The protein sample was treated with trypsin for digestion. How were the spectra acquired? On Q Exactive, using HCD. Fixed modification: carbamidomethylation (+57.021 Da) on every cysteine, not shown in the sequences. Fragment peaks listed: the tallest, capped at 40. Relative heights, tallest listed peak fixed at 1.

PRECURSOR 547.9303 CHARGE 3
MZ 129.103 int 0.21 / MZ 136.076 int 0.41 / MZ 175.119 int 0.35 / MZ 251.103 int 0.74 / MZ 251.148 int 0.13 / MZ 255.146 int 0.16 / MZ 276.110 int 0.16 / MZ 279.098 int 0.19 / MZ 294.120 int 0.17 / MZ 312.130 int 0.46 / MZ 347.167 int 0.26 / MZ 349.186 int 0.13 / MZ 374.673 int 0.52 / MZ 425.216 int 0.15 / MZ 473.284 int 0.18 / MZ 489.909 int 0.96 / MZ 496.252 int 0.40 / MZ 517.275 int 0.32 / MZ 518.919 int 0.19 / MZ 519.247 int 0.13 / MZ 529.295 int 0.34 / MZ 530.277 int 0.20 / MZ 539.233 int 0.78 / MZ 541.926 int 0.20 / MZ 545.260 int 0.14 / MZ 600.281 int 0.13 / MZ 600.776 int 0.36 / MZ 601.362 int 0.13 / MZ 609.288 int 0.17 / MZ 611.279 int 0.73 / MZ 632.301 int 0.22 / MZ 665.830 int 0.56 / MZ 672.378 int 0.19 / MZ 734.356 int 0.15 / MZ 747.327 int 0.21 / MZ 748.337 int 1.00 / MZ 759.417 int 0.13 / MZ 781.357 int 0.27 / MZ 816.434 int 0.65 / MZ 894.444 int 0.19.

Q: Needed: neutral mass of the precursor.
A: By the relation M = (m/z − 1.00728) × 3, M is 1640.769 Da.

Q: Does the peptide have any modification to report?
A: None to report.

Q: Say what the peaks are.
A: 175.12 is y1+; 349.19 is y3+; 496.25 is y4+; 611.28 is y5+; 748.34 is y6+; 374.67 is y6++; 545.26 is y9++; 609.29 is y10++; 665.83 is y11++; 734.36 is y12++; 489.91 is y12+++; 518.92 is y13+++; 312.13 is b3+; 425.22 is b4+; 781.36 is b7+; 894.44 is b8+; 600.28 is y10-H2O++; 600.78 is y10-NH3++; 294.12 is b3-H2O+; 541.93 is p-H2O+++

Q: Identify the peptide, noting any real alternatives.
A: SSHLQNNIHDFSSR, probability 99%